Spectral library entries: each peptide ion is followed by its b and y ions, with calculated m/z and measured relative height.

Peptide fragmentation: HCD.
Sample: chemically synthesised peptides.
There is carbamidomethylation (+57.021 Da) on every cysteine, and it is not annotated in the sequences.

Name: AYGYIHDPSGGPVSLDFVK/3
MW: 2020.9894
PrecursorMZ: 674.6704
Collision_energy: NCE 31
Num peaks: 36
147.113 21 y(1)
197.128 9 y(3)^2
235.108 42 b(2)
246.181 13 y(2)
292.129 15 b(3)
393.250 16 y(3)
410.685 2 b(7)^2
452.761 64 y(8)^2
455.193 4 b(4)
481.271 6 y(9)^2
508.277 17 y(4)
559.749 6 b(11)^2
568.277 4 b(5)
601.824 11 y(12)^2
608.275 7 b(12)^2
621.361 20 y(5)
659.338 6 y(13)^2
705.336 7 b(6)
708.393 88 y(6)
727.867 35 y(14)^2
784.409 13 y(15)^2
807.461 30 y(7)
820.362 21 b(7)
865.941 6 y(16)^2
894.452 100 y(17)^2
904.514 24 y(8)
961.535 10 y(9)
975.983 11 y(18)^2
1004.447 6 b(9)
1018.557 17 y(10)
1061.469 6 b(10)
1105.589 9 y(11)
1118.490 36 b(11)
1202.642 50 y(12)
1317.668 17 y(13)
1454.727 3 y(14)

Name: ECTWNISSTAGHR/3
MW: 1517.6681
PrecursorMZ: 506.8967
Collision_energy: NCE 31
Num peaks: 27
156.593 1 y(2)^2
175.119 12 y(1)
185.103 1 y(3)^2
220.622 4 y(4)^2
271.146 6 y(5)^2
290.081 9 b(2)
312.178 4 y(2)
314.662 6 y(6)^2
358.178 13 y(7)^2
369.199 28 y(3)
391.128 5 b(3)
414.720 7 y(8)^2
440.236 32 y(4)
471.741 12 y(9)^2
541.284 28 y(5)
564.781 8 y(10)^2
577.208 2 b(4)
615.305 7 y(11)^2
628.316 56 y(6)
691.250 16 b(5)
695.320 2 y(12)^2
715.348 100 y(7)
804.334 3 b(6)
828.432 14 y(8)
891.367 1 b(7)
942.475 18 y(9)
1128.554 1 y(10)

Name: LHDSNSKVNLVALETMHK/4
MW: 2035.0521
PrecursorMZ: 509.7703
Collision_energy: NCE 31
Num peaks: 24
147.113 20 y(1)
251.150 54 b(2)
258.634 3 y(4)^2
284.172 46 y(2)
366.177 11 b(3)
379.697 13 y(6)^2
415.212 25 y(3)
415.215 25 y(7)^2
498.249 77 b(9)^2
516.260 53 y(4)
541.290 31 b(15)^3
554.791 100 b(10)^2
567.252 9 b(5)
595.977 3 y(16)^3
604.325 22 b(11)^2
639.844 20 b(12)^2
654.284 15 b(6)
696.386 3 b(13)^2
758.387 47 y(6)
782.379 9 b(7)
829.424 84 y(7)
881.448 8 b(8)
928.492 3 y(8)
995.490 3 b(9)

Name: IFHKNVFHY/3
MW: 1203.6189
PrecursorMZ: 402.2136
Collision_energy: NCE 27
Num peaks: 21
182.081 12 y(1)
261.160 4 b(2)
263.660 1 b(4)^2
283.142 1 y(4)^2
319.140 29 y(2)
320.682 3 b(5)^2
370.216 1 b(6)^2
398.219 4 b(3)
404.211 4 y(6)^2
466.208 14 y(3)
472.741 96 y(7)^2
512.280 5 b(8)^2
526.314 1 b(4)
546.275 100 y(8)^2
565.277 6 y(4)
640.357 3 b(5)
679.320 15 y(5)
739.425 1 b(6)
807.415 31 y(6)
886.493 1 b(7)
944.474 1 y(7)